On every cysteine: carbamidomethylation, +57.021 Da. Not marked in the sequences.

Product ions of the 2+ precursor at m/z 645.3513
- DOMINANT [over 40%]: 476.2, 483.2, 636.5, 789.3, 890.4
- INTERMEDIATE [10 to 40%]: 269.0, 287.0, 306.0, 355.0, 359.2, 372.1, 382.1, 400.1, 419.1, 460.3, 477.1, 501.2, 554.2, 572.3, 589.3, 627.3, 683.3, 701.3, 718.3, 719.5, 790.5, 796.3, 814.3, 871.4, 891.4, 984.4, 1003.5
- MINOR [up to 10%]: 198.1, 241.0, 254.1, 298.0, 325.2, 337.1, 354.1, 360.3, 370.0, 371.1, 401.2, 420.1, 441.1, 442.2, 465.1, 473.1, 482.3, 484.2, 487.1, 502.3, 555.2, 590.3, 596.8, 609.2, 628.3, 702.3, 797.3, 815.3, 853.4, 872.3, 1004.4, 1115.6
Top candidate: AGSALTAEIGLMR (99%)
Modified residues: none; Molecular formula: C54H96N16O18S; Share of listed intensity explained: 80%; Organism: Escherichia coli; Precursor neutral mass: 1288.688 Da; Residues the ladder does not order: A1-A4
Interpreted peaks:
306.0  y2
419.1  y3
476.2  y4
589.3  y5
718.3  y6
789.3  y7
890.4  y8
1003.5  y9
287.0  b4
400.1  b5
501.2  b6
701.3  b8
814.3  b9
871.4  b10
984.4  b11
1115.6  b12
198.1  b3-H2O
269.0  b4-H2O
382.1  b5-H2O
483.2  b6-H2O
554.2  b7-H2O
683.3  b8-H2O
796.3  b9-H2O
853.4  b10-H2O
372.1  a5
572.3  b7 or y5-NH3
636.5  prec-H2O++
420.1  y3 13C
477.1  y4 13C
590.3  y5 13C
702.3  b8 13C
719.5  y6 13C
790.5  y7 13C
815.3  b9 13C
891.4  y8 13C
1004.4  y9 13C

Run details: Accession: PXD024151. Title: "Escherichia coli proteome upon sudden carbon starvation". Sample source (organism): Escherichia coli. Peptides were produced with trypsin as the protease. Tandem mass spectra were obtained on LTQ Orbitrap Elite by means of CID fragmentation. Fragment m/z values are accurate only to about 0.5.